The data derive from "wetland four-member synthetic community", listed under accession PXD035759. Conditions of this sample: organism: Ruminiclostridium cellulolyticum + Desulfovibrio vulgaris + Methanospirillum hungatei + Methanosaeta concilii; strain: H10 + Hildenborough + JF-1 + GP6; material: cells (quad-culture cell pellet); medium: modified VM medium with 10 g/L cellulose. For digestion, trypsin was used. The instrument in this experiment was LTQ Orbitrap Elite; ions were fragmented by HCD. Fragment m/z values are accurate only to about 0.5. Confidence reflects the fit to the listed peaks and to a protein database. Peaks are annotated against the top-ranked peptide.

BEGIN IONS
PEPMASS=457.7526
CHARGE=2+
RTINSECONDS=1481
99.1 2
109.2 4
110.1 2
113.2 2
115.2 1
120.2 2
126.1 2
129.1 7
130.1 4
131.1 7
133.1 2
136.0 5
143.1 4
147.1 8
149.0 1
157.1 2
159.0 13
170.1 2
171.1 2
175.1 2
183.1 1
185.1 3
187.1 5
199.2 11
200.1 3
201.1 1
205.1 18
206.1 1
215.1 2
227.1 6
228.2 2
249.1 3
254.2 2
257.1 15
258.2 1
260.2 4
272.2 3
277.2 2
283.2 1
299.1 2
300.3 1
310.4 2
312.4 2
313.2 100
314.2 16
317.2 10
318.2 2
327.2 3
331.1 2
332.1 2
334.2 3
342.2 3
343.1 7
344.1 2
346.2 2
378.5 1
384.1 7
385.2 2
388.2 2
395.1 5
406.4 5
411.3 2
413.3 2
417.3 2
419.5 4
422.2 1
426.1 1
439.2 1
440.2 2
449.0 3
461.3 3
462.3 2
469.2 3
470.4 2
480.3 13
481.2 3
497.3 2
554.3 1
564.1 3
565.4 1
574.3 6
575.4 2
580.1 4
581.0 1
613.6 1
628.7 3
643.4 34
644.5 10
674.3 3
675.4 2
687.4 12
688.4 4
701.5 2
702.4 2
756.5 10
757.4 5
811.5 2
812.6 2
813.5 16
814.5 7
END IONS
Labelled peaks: 129.1 y1-18, 131.1 a2, 136.0 Y immonium, 147.1 y1, 159.0 b2, 260.2 y2, 272.2 b3, 317.2 y3, 480.3 y4, 481.2 y4 isotope, 643.4 y5, 644.5 y5 isotope, 756.5 y6, 757.4 y6 isotope, 813.5 y7, 814.5 y7 isotope
Best match: TGIYYGLK, almost certain
Mods: none
Error: -0.3 ppm
Intensity explained: 30%
Cleavages seen: 7 of 7
Protein match: ATP-dependent 6-phosphofructokinase (pfkA, B8I6U8)
Species: Ruminiclostridium cellulolyticum
Neutral mass: 913.491 Da
Order not fixed by the main ion series: none